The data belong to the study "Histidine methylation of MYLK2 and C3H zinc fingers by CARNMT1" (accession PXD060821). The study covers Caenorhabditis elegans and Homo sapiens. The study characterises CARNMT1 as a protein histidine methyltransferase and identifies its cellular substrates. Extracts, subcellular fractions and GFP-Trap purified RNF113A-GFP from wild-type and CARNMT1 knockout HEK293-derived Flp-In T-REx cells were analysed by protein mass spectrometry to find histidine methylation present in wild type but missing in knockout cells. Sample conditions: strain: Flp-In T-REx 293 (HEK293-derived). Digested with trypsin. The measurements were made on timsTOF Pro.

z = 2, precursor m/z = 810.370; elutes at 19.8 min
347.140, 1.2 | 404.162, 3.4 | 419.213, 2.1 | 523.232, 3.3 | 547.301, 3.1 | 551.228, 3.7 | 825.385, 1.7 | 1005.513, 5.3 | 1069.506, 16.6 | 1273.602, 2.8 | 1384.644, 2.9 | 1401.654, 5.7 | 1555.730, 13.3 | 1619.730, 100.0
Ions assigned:
y(3) 419.213
y(4) 547.301
y(6) 825.385
y(8) 1069.506
y(10) 1273.602
y(11) 1401.654
b(3) 347.140
b(4) 404.162
b(5) 551.228
y(8)-CH4SO 1005.513
y(11)-NH3 1384.644
a(5) 523.232
parent 1619.730
Peptide call: SMQGFPFYDKPM(ox)R [0.99]
Modifications: oxidation on M12 | Calculated mass: 1618.7272 Da | Matched intensity: 92% | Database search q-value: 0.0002 | Protein's organism: Homo sapiens | Neutral mass: 1618.725 Da | Stretches of unproven order: S1-M2, P6-F7, Y8-D9, P11-R13